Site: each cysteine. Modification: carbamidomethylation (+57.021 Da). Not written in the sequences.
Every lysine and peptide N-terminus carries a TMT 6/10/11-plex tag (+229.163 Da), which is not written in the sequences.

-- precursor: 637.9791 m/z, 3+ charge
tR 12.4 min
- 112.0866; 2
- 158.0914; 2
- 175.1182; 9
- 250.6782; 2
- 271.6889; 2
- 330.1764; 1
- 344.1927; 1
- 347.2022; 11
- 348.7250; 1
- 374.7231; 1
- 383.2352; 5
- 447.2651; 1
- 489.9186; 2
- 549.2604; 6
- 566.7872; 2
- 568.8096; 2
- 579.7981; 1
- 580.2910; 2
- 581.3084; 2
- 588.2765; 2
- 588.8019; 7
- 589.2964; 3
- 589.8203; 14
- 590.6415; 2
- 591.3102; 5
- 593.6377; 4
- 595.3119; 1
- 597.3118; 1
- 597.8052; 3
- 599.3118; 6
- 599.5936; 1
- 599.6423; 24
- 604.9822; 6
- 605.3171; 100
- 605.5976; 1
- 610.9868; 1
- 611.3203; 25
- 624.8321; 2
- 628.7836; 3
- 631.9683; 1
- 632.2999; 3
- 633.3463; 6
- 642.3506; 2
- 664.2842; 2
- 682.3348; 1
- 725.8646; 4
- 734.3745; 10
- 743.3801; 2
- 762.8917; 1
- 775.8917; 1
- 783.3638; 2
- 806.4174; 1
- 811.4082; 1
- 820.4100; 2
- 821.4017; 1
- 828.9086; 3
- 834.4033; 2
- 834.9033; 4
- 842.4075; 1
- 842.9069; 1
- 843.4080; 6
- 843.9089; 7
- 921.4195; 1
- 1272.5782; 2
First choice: RRPGS(ph)QGSLDSDTAR
Posterior probability: 0.99
Modifications: phosphorylation on S5 | Explained intensity: 51% | Taxon: Danio rerio | Neutral mass: 1910.915 Da | Order not shown by the fragments: R1-R2, P3-G4, S5-Q6, G7-L9, S11-D12, T13-A14
Peak identities: 175.12 y1, 347.20 y3, 549.26 y5, 664.28 y6, 921.42 y9, 271.69 b2++, 348.73 b4++, 682.33 b10++, 783.36 b12++, 158.09 y1-NH3, 330.18 y3-NH3, 1272.58 y13-H3PO4, 383.24 b5-H3PO4++, 447.27 b6-H3PO4++, 633.35 b10-H3PO4++, 734.37 b12-H3PO4++, 820.41 b14-H3PO4++, 605.32 parent-H3PO4+++, 631.97 parent-H2O+++, 632.30 parent-NH3+++, 112.09 R-NH3 immonium

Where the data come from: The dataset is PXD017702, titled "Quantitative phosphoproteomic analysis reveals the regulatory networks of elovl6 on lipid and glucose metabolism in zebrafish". The biological material was derived from Danio rerio. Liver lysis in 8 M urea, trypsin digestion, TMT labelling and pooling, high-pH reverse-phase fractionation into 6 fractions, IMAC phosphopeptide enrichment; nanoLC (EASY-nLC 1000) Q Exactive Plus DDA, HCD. Sample conditions: material: liver; extract: IMAC phosphopeptide enrichment; tmt mix: wild type and elovl6 knockout livers. For digestion, trypsin was used. The mass spectrometer used was Q Exactive Plus, with HCD as the fragmentation method.